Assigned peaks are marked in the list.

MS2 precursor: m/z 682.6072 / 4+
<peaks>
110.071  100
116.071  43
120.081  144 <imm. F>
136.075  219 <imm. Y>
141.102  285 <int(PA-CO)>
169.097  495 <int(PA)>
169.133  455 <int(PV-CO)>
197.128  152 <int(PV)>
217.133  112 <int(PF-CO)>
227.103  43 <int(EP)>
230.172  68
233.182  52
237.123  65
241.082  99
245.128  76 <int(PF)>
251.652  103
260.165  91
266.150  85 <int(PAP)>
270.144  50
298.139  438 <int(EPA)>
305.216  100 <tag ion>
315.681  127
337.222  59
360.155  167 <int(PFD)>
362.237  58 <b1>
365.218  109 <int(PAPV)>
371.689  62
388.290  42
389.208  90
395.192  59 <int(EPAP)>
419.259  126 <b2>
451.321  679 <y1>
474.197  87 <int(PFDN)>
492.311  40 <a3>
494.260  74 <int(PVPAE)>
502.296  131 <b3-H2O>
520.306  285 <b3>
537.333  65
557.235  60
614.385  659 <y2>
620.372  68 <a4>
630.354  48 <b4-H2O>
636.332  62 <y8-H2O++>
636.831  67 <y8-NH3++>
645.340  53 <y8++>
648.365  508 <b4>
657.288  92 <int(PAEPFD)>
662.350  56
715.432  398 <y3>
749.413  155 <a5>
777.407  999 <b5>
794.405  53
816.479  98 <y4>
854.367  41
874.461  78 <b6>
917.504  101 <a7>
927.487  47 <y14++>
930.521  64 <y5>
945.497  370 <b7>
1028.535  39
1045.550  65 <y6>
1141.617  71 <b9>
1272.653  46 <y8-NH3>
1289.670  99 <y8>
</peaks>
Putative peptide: (+304.21)-GGTQEPAPVPAEPFDNTTYK(+304.21) - 99%
Modifications: a TMTpro tag on the N-terminus and a TMTpro tag on K20 | Elemental formula: C110[13C]14H189N25[15N]4O39 | Monoisotopic mass: 2726.4049 Da | Error: -1.9 ppm | Intensity explained: 86% | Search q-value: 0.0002 | Protein: Isoform 2 of NADH dehydrogenase [ubiquinone] flavoprotein 3, mitochondrial (NDUFV3, P56181-2) | Protein's organism: Homo sapiens | Measured neutral mass: 2726.400 Da

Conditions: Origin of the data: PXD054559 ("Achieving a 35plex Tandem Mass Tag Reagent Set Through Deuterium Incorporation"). This sample is of Homo sapiens origin. The sample: material: cells. The protein sample was treated with trypsin for digestion. The technique used to fragment the peptides was HCD.